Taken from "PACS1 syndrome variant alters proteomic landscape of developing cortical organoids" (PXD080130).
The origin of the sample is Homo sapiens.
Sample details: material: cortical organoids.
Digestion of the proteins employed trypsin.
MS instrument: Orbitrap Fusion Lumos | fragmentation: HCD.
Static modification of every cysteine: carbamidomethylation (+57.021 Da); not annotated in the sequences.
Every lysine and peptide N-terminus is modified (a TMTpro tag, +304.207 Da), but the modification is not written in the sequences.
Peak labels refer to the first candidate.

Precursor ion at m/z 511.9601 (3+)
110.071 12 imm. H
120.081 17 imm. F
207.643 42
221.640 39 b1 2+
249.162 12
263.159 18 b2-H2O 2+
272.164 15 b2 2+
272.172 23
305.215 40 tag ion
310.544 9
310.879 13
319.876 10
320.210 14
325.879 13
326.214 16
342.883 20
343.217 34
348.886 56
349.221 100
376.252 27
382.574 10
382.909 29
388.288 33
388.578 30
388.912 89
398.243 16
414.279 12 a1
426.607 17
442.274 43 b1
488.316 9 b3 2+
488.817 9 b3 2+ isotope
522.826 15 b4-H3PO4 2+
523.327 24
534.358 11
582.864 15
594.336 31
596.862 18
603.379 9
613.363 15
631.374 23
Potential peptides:
  HTKS[+79.9663]FII 90%
Bonds covered: 3 of 6
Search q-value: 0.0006
Precursor neutral mass: 1532.858 Da
Stretches of unproven order: S4-I7